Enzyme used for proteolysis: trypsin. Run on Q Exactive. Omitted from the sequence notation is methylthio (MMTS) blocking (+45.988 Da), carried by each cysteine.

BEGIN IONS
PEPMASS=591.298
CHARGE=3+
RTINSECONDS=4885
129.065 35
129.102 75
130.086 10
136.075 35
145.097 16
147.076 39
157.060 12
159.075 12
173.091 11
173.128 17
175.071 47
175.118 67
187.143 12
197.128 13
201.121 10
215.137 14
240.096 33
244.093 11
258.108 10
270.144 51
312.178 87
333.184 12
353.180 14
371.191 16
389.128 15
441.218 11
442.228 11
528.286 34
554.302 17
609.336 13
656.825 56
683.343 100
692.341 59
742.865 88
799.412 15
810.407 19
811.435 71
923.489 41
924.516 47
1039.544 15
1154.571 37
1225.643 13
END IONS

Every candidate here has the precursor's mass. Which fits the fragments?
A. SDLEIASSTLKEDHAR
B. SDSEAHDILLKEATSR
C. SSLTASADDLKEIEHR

Answer: C
In terms of matched b and y ions, the counts are 1 for A, 1 for B and 14 for C.

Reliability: confident
What each peak is:
internal-TA-28: 145.097
a2: 147.076
b2-18: 157.060
internal-AS: 159.075
internal-TA: 173.091
internal-SL-28: 173.128
b2: 175.071
y1: 175.118
internal-LT-28: 187.143
internal-LT-18: 197.128
internal-SL: 201.121
internal-LT: 215.137
b3-18: 270.144
y2: 312.178
b4-18: 371.191
internal-SADD: 389.128
y3: 441.218
b5-18: 442.228
y4: 554.302
y11^2: 656.825
y5: 683.343
y12^2: 692.341
y13^2: 742.865
y14^2: 799.412
y6: 811.435
y7: 924.516
y8: 1039.544
y9: 1154.571